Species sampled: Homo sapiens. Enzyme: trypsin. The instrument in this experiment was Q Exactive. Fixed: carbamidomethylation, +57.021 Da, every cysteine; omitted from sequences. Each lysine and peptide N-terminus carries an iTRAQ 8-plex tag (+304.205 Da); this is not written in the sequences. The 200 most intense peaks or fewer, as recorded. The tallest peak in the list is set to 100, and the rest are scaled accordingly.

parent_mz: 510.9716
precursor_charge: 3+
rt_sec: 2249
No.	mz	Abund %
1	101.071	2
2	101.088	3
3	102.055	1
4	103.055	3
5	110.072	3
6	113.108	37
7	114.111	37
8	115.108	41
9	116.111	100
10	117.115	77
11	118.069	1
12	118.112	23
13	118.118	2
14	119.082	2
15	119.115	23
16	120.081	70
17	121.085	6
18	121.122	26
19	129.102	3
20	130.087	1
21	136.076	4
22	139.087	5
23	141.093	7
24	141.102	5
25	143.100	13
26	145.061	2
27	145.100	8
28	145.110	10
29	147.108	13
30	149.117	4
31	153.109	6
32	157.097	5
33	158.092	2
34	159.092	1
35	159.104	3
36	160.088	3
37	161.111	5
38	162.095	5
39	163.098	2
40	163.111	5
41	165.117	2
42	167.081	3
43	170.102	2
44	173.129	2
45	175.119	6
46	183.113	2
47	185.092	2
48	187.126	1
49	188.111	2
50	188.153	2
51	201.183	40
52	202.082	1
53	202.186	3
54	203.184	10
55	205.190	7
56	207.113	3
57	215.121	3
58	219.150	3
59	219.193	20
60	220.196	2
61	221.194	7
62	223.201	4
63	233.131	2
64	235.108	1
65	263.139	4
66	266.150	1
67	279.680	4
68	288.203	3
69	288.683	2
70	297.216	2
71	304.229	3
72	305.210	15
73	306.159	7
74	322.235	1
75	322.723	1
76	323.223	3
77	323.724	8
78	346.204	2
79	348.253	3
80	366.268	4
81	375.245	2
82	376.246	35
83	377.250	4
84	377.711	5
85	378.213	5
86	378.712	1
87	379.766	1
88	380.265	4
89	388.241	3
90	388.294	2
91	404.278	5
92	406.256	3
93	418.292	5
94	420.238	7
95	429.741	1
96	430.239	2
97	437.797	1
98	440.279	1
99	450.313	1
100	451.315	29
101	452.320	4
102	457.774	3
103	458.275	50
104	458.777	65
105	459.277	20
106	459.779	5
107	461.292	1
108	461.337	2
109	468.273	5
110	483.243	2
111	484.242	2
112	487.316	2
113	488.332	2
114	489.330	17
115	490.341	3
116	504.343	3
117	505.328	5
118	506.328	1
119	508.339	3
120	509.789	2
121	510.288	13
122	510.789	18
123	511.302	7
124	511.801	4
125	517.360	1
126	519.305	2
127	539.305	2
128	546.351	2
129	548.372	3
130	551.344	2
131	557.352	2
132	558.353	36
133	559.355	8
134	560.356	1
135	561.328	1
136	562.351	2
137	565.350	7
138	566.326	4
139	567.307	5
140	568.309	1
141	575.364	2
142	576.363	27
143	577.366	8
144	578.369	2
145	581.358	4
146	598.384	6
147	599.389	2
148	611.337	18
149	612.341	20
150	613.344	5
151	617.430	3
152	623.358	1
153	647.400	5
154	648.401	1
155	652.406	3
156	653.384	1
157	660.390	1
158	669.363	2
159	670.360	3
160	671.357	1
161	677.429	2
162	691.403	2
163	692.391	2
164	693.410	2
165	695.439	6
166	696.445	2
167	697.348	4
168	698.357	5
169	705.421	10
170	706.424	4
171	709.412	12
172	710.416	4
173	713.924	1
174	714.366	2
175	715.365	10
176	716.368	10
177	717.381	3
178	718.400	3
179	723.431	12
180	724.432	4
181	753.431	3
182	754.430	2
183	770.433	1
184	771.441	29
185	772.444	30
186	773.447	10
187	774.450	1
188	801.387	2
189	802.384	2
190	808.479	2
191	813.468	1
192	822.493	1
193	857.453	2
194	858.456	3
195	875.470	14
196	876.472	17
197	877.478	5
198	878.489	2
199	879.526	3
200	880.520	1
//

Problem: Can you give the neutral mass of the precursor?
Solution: Multiplying (m/z − 1.00728) by 3 gives a neutral mass of 1529.893 Da.

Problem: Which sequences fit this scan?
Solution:
* AISFVGSNK (99%)

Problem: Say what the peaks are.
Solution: 451.315: y1; 565.350: y2; 709.412: y4; 808.479: y5; 376.246: b1; 489.330: b2; 576.363: b3; 723.431: b4; 822.493: b5; 879.526: b6; 691.403: y4-H2O; 692.391: y4-NH3; 346.204: y4-H2O++; 558.353: b3-H2O; 705.421: b4-H2O; 348.253: a1; 461.337: a2; 548.372: a3; 695.439: a4; 305.210: tag ion; 113.108: reporter ion; 114.111: reporter ion; 115.108: reporter ion; 116.111: reporter ion; 117.115: reporter ion; 118.112: reporter ion; 118.118: reporter ion; 119.115: reporter ion; 121.122: reporter ion; 377.250: b1 isotope; 452.320: y1 isotope; 559.355: b3-H2O isotope; 560.356: b3-H2O 2nd isotope; 577.366: b3 isotope; 578.369: b3 2nd isotope; 696.445: a4 isotope; 706.424: b4-H2O isotope; 710.416: y4 isotope; 724.432: b4 isotope

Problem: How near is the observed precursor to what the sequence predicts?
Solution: Theoretical m/z 510.9748; mass error -6.3 ppm.

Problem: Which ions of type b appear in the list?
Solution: b1, b2, b3, b4, b5 and b6.

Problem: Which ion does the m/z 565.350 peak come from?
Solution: m/z 565.350: y2, the last 2 residues (NK), charge 1+.